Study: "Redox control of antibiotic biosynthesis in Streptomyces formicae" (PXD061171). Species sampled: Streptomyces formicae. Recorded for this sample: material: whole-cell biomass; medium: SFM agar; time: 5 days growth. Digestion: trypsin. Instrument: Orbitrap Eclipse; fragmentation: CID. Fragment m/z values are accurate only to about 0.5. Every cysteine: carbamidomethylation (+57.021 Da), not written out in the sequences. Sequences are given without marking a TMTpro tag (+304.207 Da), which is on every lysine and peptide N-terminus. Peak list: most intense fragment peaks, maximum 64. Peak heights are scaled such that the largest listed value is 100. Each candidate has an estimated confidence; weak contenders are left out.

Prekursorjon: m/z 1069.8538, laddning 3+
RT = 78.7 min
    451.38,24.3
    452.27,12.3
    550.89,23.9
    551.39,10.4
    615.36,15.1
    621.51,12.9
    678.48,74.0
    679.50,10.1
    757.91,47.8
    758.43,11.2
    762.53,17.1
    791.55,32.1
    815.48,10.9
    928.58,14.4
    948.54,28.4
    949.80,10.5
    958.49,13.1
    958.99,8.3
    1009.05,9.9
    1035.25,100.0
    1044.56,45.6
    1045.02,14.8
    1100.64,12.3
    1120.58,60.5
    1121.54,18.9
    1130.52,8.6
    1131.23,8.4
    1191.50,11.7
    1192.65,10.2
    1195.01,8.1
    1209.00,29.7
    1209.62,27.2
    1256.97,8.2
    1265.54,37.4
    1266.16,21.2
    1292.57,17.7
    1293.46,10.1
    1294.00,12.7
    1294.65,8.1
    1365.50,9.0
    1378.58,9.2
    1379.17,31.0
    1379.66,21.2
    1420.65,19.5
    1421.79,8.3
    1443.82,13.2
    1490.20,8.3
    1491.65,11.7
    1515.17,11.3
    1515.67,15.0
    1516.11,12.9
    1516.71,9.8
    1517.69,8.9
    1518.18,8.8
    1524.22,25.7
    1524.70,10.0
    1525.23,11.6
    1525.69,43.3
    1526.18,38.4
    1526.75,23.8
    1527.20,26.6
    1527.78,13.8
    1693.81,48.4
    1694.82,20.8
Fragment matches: 451.38 y1, 550.89 y8(2+), 615.36 b2, 621.51 y3, 678.48 y4, 679.50 y4 M+1, 757.91 y13(2+), 762.53 b3, 791.55 y5, 815.48 y14(2+), 928.58 y6, 948.54 b5, 958.49 y18(2+), 1009.05 y19(2+), 1044.56 y20(2+), 1100.64 y8, 1120.58 b7, 1121.54 b7 M+1, 1130.52 y22(2+), 1191.50 b8, 1192.65 b8 M+1, 1195.01 y23(2+), 1209.00 b22(2+), 1265.54 b23(2+), 1292.57 b9, 1293.46 b9 M+1, 1294.00 b24(2+), 1378.58 y26(2+), 1420.65 b11, 1421.79 b11 M+1, 1443.82 y12, 1491.65 b12, 1693.81 b14, 1694.82 b14 M+1
Rank 1: FYFGEGDATGAASDAGNGDGDHLGGLK
Assignment confidence: near certain
Modified residues: only the fixed ones
Monoisotopic mass: 3206.5402 Da
Mass error: -0.2 ppm
Explained intensity: 57%
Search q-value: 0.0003
Protein: DNA topoisomerase 1 (topA, A0A291QD26)
Protein's organism: Streptomyces formicae
Order not shown by the fragments: G6-D7, G10-A11, G16-D19, G20-D21, G25-L26